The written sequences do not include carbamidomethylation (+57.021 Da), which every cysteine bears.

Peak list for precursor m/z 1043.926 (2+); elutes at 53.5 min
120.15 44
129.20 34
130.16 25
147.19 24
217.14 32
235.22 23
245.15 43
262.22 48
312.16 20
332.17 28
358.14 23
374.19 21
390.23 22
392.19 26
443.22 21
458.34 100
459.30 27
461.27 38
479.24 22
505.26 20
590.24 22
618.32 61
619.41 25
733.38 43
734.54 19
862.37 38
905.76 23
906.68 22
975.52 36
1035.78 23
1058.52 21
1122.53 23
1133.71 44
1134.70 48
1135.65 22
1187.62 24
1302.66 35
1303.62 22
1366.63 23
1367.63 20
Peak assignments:
m/z 129.20: y1-H2O
m/z 147.19: y1
m/z 217.14: b2-H2O
m/z 235.22: b2
m/z 245.15: y2-NH3
m/z 262.22: y2
m/z 458.34: y4
m/z 459.30: y4 M+1
m/z 461.27: b4-H2O
m/z 479.24: b4
m/z 590.24: b5-H2O
m/z 618.32: y5
m/z 619.41: y5 M+1
m/z 733.38: y6
m/z 734.54: y6 M+1
m/z 862.37: y7
m/z 975.52: y8
m/z 1035.78: p-NH3²⁺
m/z 1122.53: y9
m/z 1366.63: y11
m/z 1367.63: y11 M+1
Ranking: {"FSEDEIDEM(ox)LEDCPVDK": "confident, 99%"}
Cleavages seen: 11 of 16 | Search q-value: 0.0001 | From protein: EF-hand domain-containing protein (A0A913XN05) | Location: 135-151 | Protein's organism: Exaiptasia diaphana

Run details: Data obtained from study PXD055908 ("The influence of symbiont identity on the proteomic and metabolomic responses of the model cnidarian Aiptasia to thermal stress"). organism=Exaiptasia diaphana. Experimental condition: material: host tissue fraction (symbionts removed). Digestion: trypsin. Instrument: Orbitrap Fusion Lumos, HCD. Fragment masses are of low resolution, good to about 0.5 m/z.